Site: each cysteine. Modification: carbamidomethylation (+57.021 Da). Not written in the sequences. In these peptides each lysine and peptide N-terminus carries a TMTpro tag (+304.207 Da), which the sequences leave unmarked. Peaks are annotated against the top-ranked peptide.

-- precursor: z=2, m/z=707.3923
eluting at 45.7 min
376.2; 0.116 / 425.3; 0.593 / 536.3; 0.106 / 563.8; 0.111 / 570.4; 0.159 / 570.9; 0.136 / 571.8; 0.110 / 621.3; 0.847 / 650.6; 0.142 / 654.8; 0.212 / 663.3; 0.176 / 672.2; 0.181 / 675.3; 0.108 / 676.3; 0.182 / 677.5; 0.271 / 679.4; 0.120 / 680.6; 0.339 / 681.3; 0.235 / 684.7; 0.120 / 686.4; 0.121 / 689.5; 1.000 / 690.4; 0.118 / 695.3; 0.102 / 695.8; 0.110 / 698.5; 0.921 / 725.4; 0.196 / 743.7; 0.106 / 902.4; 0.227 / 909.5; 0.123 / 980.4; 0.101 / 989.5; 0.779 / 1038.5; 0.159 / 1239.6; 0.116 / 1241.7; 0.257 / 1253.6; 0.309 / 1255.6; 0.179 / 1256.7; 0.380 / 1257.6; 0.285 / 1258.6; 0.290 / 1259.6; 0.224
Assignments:
ion	m/z
y3 +HIR	425.3
y6 +NAD	725.4
y8 +AI	909.5
y9 +E	1038.5
b1 +A	376.2
b4 +EAI	689.5
b7 +NAD	989.5
b8++ +H	563.8
b9 +I	1239.6
parent-H2O++	698.5
b4 M+1	690.4
Hits:
#1 AEAINADHIR 99%
Modifications: only the fixed ones
Calculated monoisotopic mass: 1412.7697 Da
Backbone bonds with an ion: 6 of 9
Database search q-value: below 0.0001
Protein's organism: Streptomyces formicae
Neutral mass: 1412.770 Da

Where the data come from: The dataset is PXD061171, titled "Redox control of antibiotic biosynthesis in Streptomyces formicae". Sampled organism(s): Streptomyces formicae. Experimental condition: material: whole-cell biomass; medium: SFM agar; time: 5 days growth. Protein digestion was performed with trypsin. Instrument = Orbitrap Eclipse; fragmentation = CID. Fragment masses are of low resolution, good to about 0.5 m/z.